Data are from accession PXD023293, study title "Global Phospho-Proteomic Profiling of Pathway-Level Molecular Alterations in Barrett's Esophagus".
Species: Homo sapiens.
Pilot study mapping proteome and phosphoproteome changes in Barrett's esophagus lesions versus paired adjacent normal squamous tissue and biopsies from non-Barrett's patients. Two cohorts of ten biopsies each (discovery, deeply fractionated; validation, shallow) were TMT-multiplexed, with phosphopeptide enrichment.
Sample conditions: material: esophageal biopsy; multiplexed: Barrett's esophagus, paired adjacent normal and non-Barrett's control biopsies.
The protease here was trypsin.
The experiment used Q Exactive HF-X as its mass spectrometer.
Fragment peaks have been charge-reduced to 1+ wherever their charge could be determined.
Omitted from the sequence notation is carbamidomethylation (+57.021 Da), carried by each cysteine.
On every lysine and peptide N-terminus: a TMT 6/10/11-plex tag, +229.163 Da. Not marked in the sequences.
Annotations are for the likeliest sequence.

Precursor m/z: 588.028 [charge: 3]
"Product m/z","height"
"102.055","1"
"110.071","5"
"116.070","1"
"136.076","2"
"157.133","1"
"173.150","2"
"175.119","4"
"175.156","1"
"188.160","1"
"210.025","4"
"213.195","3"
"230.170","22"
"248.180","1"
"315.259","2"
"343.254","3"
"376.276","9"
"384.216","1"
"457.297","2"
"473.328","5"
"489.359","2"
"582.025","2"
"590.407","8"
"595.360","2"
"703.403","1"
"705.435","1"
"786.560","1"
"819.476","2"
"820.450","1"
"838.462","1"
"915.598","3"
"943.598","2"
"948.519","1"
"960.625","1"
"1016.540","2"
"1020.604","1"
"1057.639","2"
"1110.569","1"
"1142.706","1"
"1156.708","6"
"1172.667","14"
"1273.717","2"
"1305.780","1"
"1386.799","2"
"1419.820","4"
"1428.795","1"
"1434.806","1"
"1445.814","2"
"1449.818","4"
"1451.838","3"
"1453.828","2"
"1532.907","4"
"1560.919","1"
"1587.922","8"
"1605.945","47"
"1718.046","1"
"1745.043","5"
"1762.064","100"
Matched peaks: 1762.064: parent, 230.170: tag ion, 1172.667: b6, 376.276: y1, 590.407: y3, 1419.820: y8, 343.254: b1, 915.598: a4, 489.359: y2, 315.259: a1, 1273.717: b7, 457.297: b2, 943.598: b4, 1057.639: b5, 819.476: y5, 1386.799: b8, 582.025: parent-H2O+++, 705.435: y4, 948.519: y6, 102.055: immonium E, 786.560: a3, 1305.780: y7
Best match: LNKENDTLK (prob. 99%)
PTMs: only the fixed ones
Protein: Golgi reassembly-stacking protein 1 (GORASP1, Q9BQQ3)
Location: 48-56
Taxon: Homo sapiens